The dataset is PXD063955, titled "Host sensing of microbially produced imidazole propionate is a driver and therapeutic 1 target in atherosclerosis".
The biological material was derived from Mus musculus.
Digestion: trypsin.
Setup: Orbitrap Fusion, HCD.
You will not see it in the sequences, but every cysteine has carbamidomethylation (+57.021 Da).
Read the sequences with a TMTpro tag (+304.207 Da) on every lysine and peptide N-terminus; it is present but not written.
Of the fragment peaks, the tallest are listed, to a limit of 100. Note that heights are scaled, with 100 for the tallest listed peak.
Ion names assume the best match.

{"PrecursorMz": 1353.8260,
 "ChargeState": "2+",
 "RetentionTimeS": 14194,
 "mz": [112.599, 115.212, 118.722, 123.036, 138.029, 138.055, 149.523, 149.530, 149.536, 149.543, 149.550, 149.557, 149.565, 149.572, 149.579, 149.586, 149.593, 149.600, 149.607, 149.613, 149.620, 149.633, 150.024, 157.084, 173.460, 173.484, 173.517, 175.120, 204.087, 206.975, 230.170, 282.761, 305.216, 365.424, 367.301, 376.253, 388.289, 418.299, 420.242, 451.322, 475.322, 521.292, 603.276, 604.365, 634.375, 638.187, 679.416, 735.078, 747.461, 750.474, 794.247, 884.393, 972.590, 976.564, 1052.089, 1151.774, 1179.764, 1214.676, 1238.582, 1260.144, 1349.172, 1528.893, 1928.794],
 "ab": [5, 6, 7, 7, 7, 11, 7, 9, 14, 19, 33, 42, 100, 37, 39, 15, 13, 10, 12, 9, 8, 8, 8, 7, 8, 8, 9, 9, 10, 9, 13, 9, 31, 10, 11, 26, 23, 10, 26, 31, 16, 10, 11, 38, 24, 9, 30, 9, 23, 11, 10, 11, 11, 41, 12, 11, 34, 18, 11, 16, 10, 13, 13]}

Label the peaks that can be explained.
305.216 (tag ion) | 420.242 (b1) | 451.322 (y1) | 521.292 (b2) | 634.375 (b3) | 747.461 (b4) | 750.474 (y4) | 976.564 (y6) | 1151.774 (a5) | 1179.764 (b5)

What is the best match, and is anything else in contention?
DTIIKPLLVEPEGLEK, probability 99%

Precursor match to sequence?
Calculated m/z 1353.8273 implies an error of -1.0 ppm.